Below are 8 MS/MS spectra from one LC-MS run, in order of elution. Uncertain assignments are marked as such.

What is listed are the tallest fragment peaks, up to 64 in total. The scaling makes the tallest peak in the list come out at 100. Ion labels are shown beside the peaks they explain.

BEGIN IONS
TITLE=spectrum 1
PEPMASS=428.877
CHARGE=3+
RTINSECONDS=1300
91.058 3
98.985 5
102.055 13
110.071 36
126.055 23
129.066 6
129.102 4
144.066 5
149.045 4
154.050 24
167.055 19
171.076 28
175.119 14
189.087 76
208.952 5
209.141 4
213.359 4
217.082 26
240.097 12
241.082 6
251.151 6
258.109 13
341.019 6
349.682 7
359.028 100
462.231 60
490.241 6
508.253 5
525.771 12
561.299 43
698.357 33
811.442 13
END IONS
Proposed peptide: unidentified

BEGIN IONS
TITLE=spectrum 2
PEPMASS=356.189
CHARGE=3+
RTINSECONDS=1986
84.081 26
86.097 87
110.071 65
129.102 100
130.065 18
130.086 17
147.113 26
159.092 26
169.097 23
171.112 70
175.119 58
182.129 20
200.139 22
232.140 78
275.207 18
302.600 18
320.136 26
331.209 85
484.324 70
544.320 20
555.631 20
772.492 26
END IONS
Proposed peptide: not identified

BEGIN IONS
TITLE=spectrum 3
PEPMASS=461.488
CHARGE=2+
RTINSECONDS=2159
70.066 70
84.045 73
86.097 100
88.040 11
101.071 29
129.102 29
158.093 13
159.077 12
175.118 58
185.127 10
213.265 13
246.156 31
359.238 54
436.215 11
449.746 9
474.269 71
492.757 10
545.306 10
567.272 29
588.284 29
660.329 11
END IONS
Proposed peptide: no reliable match

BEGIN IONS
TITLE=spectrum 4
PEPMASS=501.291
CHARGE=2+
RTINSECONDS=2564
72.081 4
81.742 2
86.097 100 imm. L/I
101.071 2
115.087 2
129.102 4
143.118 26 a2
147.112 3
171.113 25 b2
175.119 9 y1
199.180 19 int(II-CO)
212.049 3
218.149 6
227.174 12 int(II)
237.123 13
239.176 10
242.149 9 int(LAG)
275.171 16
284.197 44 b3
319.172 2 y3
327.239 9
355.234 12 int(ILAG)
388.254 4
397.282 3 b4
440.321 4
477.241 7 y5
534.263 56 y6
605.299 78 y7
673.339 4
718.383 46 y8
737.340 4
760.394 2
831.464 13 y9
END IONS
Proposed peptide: GIILAGGTGSR [99%]
PTMs: none

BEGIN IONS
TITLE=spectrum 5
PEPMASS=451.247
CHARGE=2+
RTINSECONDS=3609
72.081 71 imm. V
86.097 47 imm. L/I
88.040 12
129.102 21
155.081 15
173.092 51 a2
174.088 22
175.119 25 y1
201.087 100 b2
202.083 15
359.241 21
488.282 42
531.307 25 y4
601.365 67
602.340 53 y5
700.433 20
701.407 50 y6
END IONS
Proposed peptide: AEVAGLWR [80%]
Probably mixed in: NSVLEALR (2+, m/z 451.26): b2 202.08, y3 359.24, y4 488.28, y5 601.37, y6 700.43

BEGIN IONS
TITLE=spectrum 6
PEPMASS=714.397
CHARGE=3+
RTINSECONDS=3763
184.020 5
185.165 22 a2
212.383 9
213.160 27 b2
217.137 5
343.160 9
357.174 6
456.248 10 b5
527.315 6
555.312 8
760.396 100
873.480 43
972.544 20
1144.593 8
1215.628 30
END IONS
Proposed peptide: VLDGAADAIKKIVPEEHHAK [60%]
Probably mixed in: VLAGDVLPSGGSVTR (2+, m/z 714.40): b6 555.31, y8 760.40, y9 873.48, y10 972.54, y12 1144.59, y13 1215.63

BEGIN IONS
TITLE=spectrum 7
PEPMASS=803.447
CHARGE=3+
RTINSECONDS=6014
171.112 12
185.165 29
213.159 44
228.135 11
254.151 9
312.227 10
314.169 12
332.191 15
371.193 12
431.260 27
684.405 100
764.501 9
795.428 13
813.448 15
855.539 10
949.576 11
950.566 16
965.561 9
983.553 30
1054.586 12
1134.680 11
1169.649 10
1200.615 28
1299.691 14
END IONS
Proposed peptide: no confident match

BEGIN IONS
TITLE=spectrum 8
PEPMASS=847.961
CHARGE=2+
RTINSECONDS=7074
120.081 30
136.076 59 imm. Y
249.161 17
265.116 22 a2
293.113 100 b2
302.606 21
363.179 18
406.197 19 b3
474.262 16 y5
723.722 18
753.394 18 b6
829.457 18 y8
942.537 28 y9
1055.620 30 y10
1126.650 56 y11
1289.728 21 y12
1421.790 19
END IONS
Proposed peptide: YEIYAIINQLAAQGK [99%]
PTMs: none

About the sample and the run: Source organism: Microbacterium sp. Digest: trypsin. Spectra from Q Exactive HF.